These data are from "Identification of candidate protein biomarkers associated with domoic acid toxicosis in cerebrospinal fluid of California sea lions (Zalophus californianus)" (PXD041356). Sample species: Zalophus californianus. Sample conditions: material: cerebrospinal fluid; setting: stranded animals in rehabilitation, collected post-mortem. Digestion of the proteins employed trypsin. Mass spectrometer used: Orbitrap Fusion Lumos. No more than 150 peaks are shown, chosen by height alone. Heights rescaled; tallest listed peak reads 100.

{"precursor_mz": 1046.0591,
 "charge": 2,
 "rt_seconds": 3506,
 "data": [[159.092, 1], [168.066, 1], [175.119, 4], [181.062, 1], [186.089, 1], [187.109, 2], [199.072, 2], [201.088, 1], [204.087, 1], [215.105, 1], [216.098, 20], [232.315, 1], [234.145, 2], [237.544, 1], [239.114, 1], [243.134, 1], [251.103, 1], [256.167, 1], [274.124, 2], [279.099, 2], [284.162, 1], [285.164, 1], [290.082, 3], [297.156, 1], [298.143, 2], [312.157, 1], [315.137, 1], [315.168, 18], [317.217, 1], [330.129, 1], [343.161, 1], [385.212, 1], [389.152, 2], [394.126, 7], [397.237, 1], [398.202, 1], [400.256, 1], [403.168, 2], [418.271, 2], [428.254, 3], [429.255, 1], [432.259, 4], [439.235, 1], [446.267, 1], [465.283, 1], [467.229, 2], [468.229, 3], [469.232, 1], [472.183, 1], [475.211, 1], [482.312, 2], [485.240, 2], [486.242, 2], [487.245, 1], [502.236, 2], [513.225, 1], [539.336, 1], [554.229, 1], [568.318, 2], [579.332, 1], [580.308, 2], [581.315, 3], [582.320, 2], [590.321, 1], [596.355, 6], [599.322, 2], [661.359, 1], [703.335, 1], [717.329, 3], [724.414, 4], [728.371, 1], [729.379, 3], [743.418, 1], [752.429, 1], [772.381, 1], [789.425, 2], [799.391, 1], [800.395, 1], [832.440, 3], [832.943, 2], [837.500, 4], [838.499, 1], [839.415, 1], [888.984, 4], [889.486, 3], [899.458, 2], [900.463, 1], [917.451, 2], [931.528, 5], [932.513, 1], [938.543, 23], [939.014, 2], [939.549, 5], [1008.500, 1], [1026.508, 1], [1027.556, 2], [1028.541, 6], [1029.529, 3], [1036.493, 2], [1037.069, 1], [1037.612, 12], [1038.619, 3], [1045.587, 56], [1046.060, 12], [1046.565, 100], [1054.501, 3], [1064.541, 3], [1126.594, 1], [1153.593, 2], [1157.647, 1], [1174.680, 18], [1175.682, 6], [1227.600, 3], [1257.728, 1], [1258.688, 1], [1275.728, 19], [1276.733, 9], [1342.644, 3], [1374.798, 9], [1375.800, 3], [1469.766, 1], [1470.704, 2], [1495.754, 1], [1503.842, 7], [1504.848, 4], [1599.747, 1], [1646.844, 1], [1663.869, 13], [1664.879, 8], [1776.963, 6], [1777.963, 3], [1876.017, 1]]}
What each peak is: 175.119 [y1]; 482.312 [y4]; 539.336 [y5]; 596.355 [y6]; 724.414 [y7]; 837.500 [y8]; 938.543 [y9]; 1037.612 [y10]; 1174.680 [y11]; 1275.728 [y12]; 1374.798 [y13]; 1503.842 [y14]; 752.429 [y14++]; 1663.869 [y15]; 832.440 [y15++]; 1776.963 [y16]; 888.984 [y16++]; 1876.017 [y17]; 216.098 [b2]; 315.168 [b3]; 428.254 [b4]; 717.329 [b6]; 917.451 [b8]; 1054.501 [b9]; 1153.593 [b10]; 1495.754 [b13]; 465.283 [y4-NH3]; 579.332 [y6-NH3]; 1157.647 [y11-NH3]; 1257.728 [y12-H2O]; 1258.688 [y12-NH3]; 743.418 [y14-H2O++]; 1646.844 [y15-NH3]; 199.072 [b2-NH3]; 297.156 [b3-H2O]; 298.143 [b3-NH3]; 1036.493 [b9-H2O]; 400.256 [a4]; 1026.508 [a9]; 1037.069 [parent-H2O++]; 1046.060 [parent++]; 186.089 [int(QG)]; 239.114 [int(TH)]; 274.124 [int(IC[Carbamidomethyl])]; 290.082 [int(C[Carbamidomethyl]E)]; 389.152 [int(C[Carbamidomethyl]EV)]; 403.168 [int(IC[Carbamidomethyl]E)]; 439.235 [int(THVT)]; 467.229 [int(EVTH)]; 502.236 [int(VIC[Carbamidomethyl]E)]; 429.255 [b4 iso1]; 832.943 [y15++ iso1]; 838.499 [y8 iso1]; 889.486 [y16++ iso1]; 939.549 [y9 iso1]; 1038.619 [y10 iso1]; 1175.682 [y11 iso1]; 1276.733 [y12 iso1]; 1375.800 [y13 iso1]; 1504.848 [y14 iso1]; 1664.879 [y15 iso1]; 1777.963 [y16 iso1]
Sequences that fit:
1. SQVIC[Carbamidomethyl]EVTHVTLQGGPPLR [high]
Modified residues: carbamidomethylation on C5; Theoretical neutral mass: 2090.0943 Da; Precursor error: +4.5 ppm; Stretches of unproven order: S1-Q2, P16-L18